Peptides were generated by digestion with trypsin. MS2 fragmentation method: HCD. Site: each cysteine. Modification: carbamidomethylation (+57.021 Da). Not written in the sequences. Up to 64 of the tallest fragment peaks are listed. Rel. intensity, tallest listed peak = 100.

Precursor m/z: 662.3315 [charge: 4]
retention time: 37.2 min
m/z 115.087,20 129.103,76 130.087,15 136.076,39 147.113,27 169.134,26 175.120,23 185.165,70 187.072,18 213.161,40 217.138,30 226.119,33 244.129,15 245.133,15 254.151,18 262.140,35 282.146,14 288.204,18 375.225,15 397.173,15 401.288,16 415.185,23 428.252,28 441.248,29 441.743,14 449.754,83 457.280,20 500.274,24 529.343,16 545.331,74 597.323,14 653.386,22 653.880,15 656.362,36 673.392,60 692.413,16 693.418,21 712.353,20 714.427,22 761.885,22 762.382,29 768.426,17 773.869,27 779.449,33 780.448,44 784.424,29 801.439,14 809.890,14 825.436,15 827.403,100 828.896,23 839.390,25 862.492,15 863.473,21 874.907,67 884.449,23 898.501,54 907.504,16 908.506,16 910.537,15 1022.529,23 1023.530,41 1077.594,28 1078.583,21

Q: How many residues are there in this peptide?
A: It has 23 residues.

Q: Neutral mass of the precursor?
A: Neutral mass: 2645.297 Da; formula: (m/z − 1.00728) × 4.

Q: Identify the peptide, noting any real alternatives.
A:
- IKEEPLDDEYDKAMAPQQGLLDK, 0.99

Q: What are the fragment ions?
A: 129.103 y1-H2O; 130.087 y1-NH3; 136.076 immonium Y; 147.113 y1; 244.129 y2-H2O; 262.140 y2; 375.225 y3; 449.754 y8^2; 500.274 b4; 545.331 y5; 597.323 b5; 656.362 y6-NH3; 673.392 y6; 773.869 b13^2; 784.424 y7-NH3; 825.436 b7; 839.390 b14^2; 874.907 b15^2; 898.501 y8

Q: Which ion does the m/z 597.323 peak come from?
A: That's b5 at m/z 597.323, in other words the first 5 residues (IKEEP), charge 1+.